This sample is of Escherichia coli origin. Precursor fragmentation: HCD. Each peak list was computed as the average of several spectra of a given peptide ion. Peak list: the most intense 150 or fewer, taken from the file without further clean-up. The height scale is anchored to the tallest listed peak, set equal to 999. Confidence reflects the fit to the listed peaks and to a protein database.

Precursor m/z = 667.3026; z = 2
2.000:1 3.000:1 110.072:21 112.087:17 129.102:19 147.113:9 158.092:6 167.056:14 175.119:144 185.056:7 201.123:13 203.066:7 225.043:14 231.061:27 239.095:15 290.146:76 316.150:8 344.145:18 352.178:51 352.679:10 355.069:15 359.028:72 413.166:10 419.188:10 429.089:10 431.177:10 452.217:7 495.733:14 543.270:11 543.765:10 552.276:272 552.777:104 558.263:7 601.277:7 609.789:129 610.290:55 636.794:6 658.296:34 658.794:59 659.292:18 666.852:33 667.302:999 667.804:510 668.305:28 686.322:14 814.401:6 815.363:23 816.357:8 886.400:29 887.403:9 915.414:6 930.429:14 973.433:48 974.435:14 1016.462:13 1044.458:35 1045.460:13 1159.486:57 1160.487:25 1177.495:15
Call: DDLSAEQREDR
P(correct): 0.99
Modified residues: none
From protein: Lipopolysaccharide export system ATP-binding protein LptB (lptB, P0A9V1)
Protein's organism: Escherichia coli
Order not shown by the fragments: A5-E6, Q7-R8
Interpreted peaks:
| m/z | ion |
|---|---|
| 112.087 | imm R-NH3 |
| 158.092 | y1-NH3 |
| 175.119 | y1 |
| 201.123 | LS internal |
| 203.066 | a2 |
| 231.061 | b2 |
| 290.146 | y2 |
| 316.150 | a3 |
| 344.145 | b3 |
| 352.178 | y5 2+ |
| 352.679 | y5 2+ M+1 |
| 413.166 | b4-H2O |
| 419.188 | y3 |
| 431.177 | b4 |
| 452.217 | y7 2+ |
| 495.733 | y8 2+ |
| 543.270 | y9-H2O 2+ |
| 543.765 | y9-NH3 2+ |
| 552.276 | y9 2+ |
| 552.777 | y9 2+ M+1 |
| 558.263 | y4-NH3 |
| 601.277 | y10-NH3 2+ |
| 609.789 | y10 2+ |
| 610.290 | y10 2+ M+1 |
| 658.296 | precursor-H2O 2+ |
| 658.794 | precursor-NH3 2+ |
| 659.292 | precursor-NH3 2+ M+1 |
| 667.302 | precursor 2+ |
| 667.804 | precursor 2+ M+1 |
| 668.305 | precursor 2+ M+2 |
| 686.322 | y5-NH3 |
| 815.363 | y6-NH3 |
| 816.357 | y6-NH3 M+1 |
| 886.400 | y7-NH3 |
| 887.403 | y7-NH3 M+1 |
| 915.414 | b8 |
| 973.433 | y8-NH3 |
| 974.435 | y8-NH3 M+1 |
| 1016.462 | a9 |
| 1044.458 | b9 |
| 1045.460 | b9 M+1 |
| 1159.486 | b10 |
| 1160.487 | b10 M+1 |